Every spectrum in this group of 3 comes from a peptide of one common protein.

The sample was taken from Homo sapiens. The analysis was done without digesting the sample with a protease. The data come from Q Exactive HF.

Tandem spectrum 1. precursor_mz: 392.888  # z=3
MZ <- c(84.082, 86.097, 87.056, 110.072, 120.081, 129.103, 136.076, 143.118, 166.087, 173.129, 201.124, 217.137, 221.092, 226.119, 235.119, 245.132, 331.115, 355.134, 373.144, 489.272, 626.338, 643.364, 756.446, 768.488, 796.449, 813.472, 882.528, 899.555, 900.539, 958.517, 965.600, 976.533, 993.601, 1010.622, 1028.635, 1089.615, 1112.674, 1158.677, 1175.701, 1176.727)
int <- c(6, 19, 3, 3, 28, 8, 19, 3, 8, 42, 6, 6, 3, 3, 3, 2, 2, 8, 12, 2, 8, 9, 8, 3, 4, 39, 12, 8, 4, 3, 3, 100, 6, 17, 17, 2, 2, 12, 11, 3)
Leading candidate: SLYGLGASRPR
Match confidence: 99%
Peak labels:
y6 643.364
y7 756.446
y8 813.472
y9 976.533
y10 1089.615
b2 201.124
y6-NH3 626.338
y8-NH3 796.449
y9-H2O 958.517
a2 173.129
internal YG 221.092
Imm-L/I 86.097
Imm-Y 136.076

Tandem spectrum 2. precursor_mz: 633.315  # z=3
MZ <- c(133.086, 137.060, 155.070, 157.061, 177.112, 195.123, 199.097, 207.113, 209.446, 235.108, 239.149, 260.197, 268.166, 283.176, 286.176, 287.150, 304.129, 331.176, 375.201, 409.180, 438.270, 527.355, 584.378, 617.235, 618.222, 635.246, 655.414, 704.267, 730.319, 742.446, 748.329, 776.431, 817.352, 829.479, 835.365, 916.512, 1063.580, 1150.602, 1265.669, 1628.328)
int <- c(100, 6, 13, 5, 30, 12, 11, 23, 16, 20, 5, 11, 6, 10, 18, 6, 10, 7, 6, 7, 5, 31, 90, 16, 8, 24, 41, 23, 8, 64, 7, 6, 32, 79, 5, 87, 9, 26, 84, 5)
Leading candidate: GTM(+15.99)GSNALSFSSSAGPGLLK
Match confidence: 99%
Peak labels:
y2 260.197
y5 527.355
y6 584.378
y7 655.414
y8 742.446
y9 829.479
y10 916.512
y11 1063.580
y12 1150.602
b7 635.246
b8 748.329
b9 835.365
b7-H2O 617.235
b7-NH3 618.222
b8-H2O 730.319
b9-H2O 817.352
internal SF-CO 207.113
internal SF 235.108
internal PGL 268.166

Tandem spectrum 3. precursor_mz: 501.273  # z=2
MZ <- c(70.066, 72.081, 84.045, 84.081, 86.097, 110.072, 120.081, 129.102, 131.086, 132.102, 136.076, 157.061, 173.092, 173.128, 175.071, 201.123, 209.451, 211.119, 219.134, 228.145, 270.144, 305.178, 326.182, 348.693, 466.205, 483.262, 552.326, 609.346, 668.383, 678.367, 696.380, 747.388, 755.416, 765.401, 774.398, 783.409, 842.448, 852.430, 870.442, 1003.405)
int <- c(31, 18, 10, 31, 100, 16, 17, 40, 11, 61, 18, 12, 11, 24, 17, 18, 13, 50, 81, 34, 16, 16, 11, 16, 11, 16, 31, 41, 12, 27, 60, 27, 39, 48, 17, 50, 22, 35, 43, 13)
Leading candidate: ARPGGLGSSSL
Match confidence: 99%
Peak labels:
y1 132.102
y2 219.134
y9 774.398
b2 228.145
b6 552.326
b7 609.346
b7++ 305.178
b8 696.380
b8++ 348.693
b9 783.409
b10 870.442
y2-H2O 201.123
b2-NH3 211.119
b8-H2O 678.367
b9-H2O 765.401
b10-H2O 852.430
a8 668.383
a9 755.416
a10 842.448
internal SS-H2O 157.061
internal SS 175.071
Imm-P 70.066
Imm-L/I 86.097

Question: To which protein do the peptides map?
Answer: Keratin, type II cytoskeletal 7 (KRT7, P08729).

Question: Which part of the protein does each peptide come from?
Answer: ARPGGLGSSSL (29-39), SLYGLGASRPR (38-48), GTMGSNALSFSSSAGPGLLK (434-453).

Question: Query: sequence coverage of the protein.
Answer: They cover 40 of 469 residues (9%).